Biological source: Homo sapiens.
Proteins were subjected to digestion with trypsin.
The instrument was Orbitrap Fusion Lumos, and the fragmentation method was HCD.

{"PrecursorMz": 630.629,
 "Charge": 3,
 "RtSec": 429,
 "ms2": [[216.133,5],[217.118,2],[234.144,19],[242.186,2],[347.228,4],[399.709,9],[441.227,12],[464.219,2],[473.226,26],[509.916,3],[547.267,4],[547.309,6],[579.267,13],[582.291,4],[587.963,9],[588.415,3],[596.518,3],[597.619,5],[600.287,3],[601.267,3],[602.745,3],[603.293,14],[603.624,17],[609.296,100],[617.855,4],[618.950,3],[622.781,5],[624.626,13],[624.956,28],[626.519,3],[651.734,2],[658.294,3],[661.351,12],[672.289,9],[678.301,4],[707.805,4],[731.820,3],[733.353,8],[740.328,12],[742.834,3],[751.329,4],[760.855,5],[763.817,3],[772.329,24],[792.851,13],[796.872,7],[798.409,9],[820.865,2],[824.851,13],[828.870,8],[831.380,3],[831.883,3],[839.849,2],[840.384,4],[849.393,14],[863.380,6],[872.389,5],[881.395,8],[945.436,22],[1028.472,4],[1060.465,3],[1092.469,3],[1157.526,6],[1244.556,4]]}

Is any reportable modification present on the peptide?
Yes, this peptide carries oxidation on M3 and oxidation on M9.

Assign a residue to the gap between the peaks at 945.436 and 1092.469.
They sit 147.033 apart, and that matches methionine (M) with oxidation (residue mass 147.035).

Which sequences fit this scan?
KIM[Oxidation]EQSPDM[Oxidation]HNAEISK (confident, 99%)

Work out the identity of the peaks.
y2	234.144
y3	347.228
y5	547.309
y6	661.351
y7	798.409
y7 2+	399.709
y9	1060.465
y10	1157.526
y10 2+	579.267
y11	1244.556
y11 2+	622.781
y13 2+	751.329
y14 2+	824.851
y15 2+	881.395
b2	242.186
b6	733.353
b8	945.436
b9	1092.469
b11 2+	672.289
b12 2+	707.805
b13 2+	772.329
b14 2+	828.870
b15 2+	872.389
y2-H2O	216.133
y2-NH3	217.118
y10-CH4SO 2+	547.267
y12-NH3 2+	678.301
y14-CH4SO 2+	792.851
y15-CH4SO 2+	849.393
b8-H2O 2+	464.219
b9-CH4SO	1028.472
b13-NH3 2+	763.817
b15-H2O 2+	863.380
precursor-CH4SO 3+	609.296
precursor-H2O 3+	624.626
precursor-NH3 3+	624.956

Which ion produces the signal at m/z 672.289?
The m/z 672.289 peak is b11 2+, meaning the first 11 residues (KIMEQSPDMHN), charge 2+.

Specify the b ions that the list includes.
b2, b6, b8, b9, b11, b12, b13, b14 and b15.